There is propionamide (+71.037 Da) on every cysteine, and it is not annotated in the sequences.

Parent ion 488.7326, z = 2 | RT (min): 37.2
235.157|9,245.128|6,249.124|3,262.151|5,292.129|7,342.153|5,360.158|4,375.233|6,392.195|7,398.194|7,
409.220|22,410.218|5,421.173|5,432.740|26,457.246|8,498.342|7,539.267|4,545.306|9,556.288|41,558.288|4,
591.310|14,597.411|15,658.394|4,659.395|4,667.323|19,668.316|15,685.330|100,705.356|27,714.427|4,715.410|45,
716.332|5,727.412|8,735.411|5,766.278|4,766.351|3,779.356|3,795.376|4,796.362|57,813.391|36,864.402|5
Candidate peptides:
* YQEFFSR - almost certain, 99%
Modifications: none; Calculated mass: 975.4450 Da; Matched intensity: 55%; Cleavages seen: 5 of 6; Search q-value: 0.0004; From protein: Unconventional myosin-Va (MYO5A, Q9Y4I1); Protein positions: 703-709; Taxon: Homo sapiens; Cleavage: one end was not made by the enzyme; Residues the ladder does not order: S6-R7
Fragment matches:
262.151  y2
409.220  y3
556.288  y4
685.330  y5
813.391  y6
292.129  b2
421.173  b3
392.195  y3-NH3
539.267  y4-NH3
667.323  y5-H2O
795.376  y6-H2O
796.362  y6-NH3
398.194  y6-H2O++

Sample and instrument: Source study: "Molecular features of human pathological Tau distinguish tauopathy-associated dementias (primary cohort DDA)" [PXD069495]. Species: Homo sapiens. For digestion, trypsin was used. Mass spectrometer: timsTOF Pro.